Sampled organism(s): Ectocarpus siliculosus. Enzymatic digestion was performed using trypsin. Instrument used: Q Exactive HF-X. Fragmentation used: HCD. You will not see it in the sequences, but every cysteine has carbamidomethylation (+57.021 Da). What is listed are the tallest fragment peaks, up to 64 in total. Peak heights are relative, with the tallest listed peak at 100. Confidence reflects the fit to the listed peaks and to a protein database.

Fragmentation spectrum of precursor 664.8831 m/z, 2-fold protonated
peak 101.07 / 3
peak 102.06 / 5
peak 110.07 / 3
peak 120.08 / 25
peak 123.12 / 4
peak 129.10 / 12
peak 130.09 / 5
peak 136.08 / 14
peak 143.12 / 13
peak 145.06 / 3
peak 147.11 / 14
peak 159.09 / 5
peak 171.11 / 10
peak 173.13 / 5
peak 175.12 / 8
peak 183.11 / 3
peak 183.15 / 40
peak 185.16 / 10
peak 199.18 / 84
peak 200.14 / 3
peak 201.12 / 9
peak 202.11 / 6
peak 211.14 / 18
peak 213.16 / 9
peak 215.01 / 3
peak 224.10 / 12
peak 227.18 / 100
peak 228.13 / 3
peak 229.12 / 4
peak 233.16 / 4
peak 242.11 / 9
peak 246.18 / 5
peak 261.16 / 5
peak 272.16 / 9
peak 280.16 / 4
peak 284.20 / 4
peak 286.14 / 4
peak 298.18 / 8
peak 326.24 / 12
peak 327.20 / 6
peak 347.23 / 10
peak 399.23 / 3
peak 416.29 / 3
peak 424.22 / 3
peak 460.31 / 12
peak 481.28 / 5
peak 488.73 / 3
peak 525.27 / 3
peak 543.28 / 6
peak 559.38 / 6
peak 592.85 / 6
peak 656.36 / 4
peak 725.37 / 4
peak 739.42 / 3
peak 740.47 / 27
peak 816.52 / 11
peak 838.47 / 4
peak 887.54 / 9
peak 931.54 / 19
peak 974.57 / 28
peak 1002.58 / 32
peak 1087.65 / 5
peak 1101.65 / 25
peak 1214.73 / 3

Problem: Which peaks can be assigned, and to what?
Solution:
- y1 +K, 147.11
- y4 +GVI, 416.29
- y7 +PLN, 740.47
- y8 +F, 887.54
- y9 +S, 974.57
- y10 +I, 1087.65
- y11++ +P, 592.85
- b2 +GS, 145.06
- b3 +P, 242.11
- y1-H2O, 129.10
- y1-NH3, 130.09
- b3-H2O, 224.10
- b5-H2O, 424.22
- precursor-NH3++, 656.36
- internal SPI-H2O, 280.16
- internal SPI, 298.18
- internal PLNGV, 481.28
- imm F, 120.08

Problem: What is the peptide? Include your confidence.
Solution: GSPISFPLNGVIK
P(correct): 0.98
Alternatives: none close
Probable co-eluting peptide: ILVADGSLVLTVK, 2+, precursor 664.41. Ions: b2 227.18, y2 246.18, b3 326.24, y3 347.23, y4 460.31, y5 559.38, y8 816.52, y9 931.54, y10 1002.58, y11 1101.65, y12 1214.73